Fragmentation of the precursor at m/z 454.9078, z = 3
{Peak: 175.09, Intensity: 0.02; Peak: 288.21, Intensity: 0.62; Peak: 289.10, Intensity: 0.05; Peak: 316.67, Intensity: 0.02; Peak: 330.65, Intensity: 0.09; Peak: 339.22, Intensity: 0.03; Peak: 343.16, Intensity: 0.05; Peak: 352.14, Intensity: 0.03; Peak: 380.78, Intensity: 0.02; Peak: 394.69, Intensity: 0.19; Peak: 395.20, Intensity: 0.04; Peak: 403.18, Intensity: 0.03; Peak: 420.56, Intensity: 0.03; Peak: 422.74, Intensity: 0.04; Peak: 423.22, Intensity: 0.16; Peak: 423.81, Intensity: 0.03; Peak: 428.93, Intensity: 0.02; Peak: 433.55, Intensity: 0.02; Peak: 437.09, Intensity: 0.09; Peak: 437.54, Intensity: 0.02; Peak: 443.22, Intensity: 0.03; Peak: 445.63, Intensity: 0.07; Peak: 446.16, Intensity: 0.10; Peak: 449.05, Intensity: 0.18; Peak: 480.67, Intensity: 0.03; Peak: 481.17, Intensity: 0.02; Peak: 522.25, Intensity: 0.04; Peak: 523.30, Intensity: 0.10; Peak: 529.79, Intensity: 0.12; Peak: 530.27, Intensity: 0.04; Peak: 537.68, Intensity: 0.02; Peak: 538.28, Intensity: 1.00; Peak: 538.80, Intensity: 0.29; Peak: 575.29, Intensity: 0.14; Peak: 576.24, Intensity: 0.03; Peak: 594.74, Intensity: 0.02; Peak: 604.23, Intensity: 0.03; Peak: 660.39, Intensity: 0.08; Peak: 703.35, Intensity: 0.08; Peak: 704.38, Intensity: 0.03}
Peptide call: (+304.21)-AFHQGDDLR, probability 99%
PTMs: a TMTpro tag on the N-terminus | Chemical formula: C53[13C]7H92N16[15N]2O18 | Theoretical neutral mass: 1361.7013 Da | Precursor mass error: +0.2 ppm | Share of listed intensity explained: 69% | Cleavages seen: 7 of 8 | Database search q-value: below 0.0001 | Protein match: AAA+ ATPase domain-containing protein (KY5_6468c, A0A291QJ01) | Position in protein: 228-236 | Taxon: Streptomyces formicae | Measured neutral mass: 1361.702 Da
Explained peaks: b7(2+) at 538.28, y2 at 288.21, b4(2+) at 394.69, precursor-H2O(3+) at 449.05, b5(2+) at 423.22, y5 at 575.29, b2 at 523.30, b3(2+) at 330.65, b3 at 660.39, y6 at 703.35, b6(2+) at 480.67, y5 isotope at 576.24, y3 at 403.18, y6 isotope at 704.38, y6(2+) at 352.14, y1 at 175.09

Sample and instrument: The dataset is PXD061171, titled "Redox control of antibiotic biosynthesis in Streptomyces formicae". Organism(s): Streptomyces formicae. Proteins were cut into peptides with trypsin. Tandem mass spectra were obtained on Orbitrap Eclipse by means of CID fragmentation. The fragment scans are low resolution (about ±0.5 m/z).